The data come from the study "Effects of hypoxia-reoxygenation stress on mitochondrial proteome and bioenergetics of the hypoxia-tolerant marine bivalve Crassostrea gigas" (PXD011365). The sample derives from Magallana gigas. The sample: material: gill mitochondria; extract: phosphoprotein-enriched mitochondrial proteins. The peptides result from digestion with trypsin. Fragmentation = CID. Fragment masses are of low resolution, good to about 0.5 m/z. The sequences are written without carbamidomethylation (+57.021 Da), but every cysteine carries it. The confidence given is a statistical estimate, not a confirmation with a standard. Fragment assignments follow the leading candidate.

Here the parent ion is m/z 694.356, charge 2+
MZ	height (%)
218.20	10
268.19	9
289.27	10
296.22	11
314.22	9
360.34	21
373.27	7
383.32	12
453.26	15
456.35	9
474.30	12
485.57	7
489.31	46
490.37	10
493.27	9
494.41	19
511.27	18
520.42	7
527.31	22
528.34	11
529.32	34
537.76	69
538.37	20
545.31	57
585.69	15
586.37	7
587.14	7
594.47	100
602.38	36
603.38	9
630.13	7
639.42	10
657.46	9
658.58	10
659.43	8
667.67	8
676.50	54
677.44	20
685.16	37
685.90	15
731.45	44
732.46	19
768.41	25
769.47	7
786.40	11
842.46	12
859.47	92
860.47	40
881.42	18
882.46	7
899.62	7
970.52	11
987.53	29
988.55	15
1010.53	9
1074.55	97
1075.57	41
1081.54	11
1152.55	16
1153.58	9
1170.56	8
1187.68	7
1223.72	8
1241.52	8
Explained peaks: 218.20 y2, 289.27 y3, 360.34 y4, 489.31 y5, 602.38 y6, 731.45 y7, 859.47 y8, 987.53 y9, 494.41 y9++, 1074.55 y10, 537.76 y10++, 1187.68 y11, 594.47 y11++, 630.13 y12++, 314.22 b3, 529.32 b5, 657.46 b6, 786.40 b7, 899.62 b8, 1170.56 b11, 842.46 y8-NH3, 970.52 y9-NH3, 296.22 b3-H2O, 383.32 b4-H2O, 511.27 b5-H2O, 639.42 b6-H2O, 768.41 b7-H2O, 881.42 b8-H2O, 1010.53 b9-H2O, 1081.54 b10-H2O, 1152.55 b11-H2O, 1223.72 b12-H2O, 373.27 a4, 685.16 p-H2O++, 490.37 y5 isotope, 603.38 y6 isotope, 732.46 y7 isotope, 860.47 y8 isotope, 988.55 y9 isotope, 1075.57 y10 isotope
Proposed peptide: EAISQQEIEAAAK - 99%
Modified residues: none
Monoisotopic mass: 1386.6991 Da
Intensity explained: 74%
Bonds covered: 11 of 12
Precursor neutral mass: 1386.697 Da
Order taken from the database: A12-K13